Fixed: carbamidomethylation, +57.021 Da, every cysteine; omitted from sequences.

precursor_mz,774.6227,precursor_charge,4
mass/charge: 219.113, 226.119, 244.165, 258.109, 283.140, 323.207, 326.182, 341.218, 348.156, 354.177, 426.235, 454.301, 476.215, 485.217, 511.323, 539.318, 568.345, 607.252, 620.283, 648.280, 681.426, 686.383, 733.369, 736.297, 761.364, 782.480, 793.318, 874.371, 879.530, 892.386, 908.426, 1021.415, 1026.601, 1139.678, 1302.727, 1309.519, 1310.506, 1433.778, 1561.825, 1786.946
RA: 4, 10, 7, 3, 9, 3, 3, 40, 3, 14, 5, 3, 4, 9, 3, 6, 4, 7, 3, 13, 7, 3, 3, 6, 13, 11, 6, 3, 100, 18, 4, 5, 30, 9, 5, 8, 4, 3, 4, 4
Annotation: 244.17 (y2+); 341.22 (y3+); 454.30 (y4+); 568.35 (y5+); 681.43 (y6+); 782.48 (y7+); 879.53 (y8+); 1026.60 (y9+); 1139.68 (y10+); 1302.73 (y11+); 1433.78 (y12+); 1561.83 (y14+); 1786.95 (y16+); 219.11 (b2+); 348.16 (b3+); 476.22 (b4+); 607.25 (b5+); 736.30 (b6+); 793.32 (b7+); 892.39 (b8+); 1021.42 (b9+); 1309.52 (b12+); 323.21 (y3-H2O+); 874.37 (b8-H2O+); 226.12 (int(PQ)); 258.11 (int(EQ)); 283.14 (int(PQG)); 354.18 (int(GAPQ)); 426.24 (int(PTIN)); 485.22 (int(PQGAM)); 539.32 (int(PTINL)); 648.28 (int(PQGAMY))
Candidate peptides:
#1 AFEQMEGVECGAPQGAMYLFPTINLPPK, probability 99%
PTMs: only the fixed ones
Elemental formula: C139H211N33O41S3
Theoretical neutral mass: 3094.4602 Da
Error: +0.5 ppm
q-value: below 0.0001
Residues whose order the peaks leave open: A1-F2, C10-A12, P13-Q14, G15-A16, P27-K28

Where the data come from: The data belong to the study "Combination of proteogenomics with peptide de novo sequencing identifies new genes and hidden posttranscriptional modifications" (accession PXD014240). The sample under study is from Sordaria macrospora. Experimental condition: strain: R19027 (wild type); genotype: wild type; genome: PRJNA391581; material: mycelium; time: 7 days; medium: BMM liquid medium; method: trypsin digestion, pH 8. Enzyme: trypsin.